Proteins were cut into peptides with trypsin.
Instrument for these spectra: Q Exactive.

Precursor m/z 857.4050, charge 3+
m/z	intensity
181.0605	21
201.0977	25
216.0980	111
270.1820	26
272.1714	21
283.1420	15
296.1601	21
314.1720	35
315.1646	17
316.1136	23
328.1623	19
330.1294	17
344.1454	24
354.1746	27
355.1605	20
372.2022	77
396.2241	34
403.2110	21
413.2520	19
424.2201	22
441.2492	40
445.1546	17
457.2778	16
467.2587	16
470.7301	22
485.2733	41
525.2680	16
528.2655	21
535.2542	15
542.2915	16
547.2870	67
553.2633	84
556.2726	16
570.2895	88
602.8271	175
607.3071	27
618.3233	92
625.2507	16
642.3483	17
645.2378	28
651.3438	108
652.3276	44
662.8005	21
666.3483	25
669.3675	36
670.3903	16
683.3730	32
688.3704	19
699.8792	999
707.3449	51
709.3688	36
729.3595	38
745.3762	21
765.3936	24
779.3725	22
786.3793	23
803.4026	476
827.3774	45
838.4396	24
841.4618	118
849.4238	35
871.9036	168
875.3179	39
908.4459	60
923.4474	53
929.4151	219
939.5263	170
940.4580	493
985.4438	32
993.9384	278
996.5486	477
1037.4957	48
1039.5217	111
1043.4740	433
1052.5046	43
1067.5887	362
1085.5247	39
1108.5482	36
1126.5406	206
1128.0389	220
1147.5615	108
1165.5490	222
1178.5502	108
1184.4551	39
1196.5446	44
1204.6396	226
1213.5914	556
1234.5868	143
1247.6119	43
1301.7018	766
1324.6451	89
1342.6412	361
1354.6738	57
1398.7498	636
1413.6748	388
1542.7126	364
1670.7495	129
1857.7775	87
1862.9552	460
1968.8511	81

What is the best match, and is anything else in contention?
SQVGIVEN(deam)AEEAESSVHGQAGQNTK [almost certain, 99%]

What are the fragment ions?
b2: 216.0980
int VGI: 270.1820
b3: 315.1646
int EN(deam)A: 316.1136
int AEE: 330.1294
int VEN(deam): 344.1454
b4-H2O: 354.1746
b4-NH3: 355.1605
int EN(deam)AE: 445.1546
a5: 457.2778
b5-H2O: 467.2587
y9^2+: 470.7301
b5: 485.2733
y5: 547.2870
y12^2+: 607.3071
y6: 618.3233
y14^2+: 707.3449
y7-NH3: 729.3595
y8-NH3: 786.3793
y8: 803.4026
y16-H2O^2+: 827.3774
y17^2+: 871.9036
y9-NH3: 923.4474
y18^2+: 929.4151
y9: 940.4580
y19^2+: 993.9384
y10: 1039.5217
y20^2+: 1043.4740
y11-H2O: 1108.5482
y12: 1213.5914
y13-H2O: 1324.6451
y13: 1342.6412
y14: 1413.6748
y15: 1542.7126
y19-H2O: 1968.8511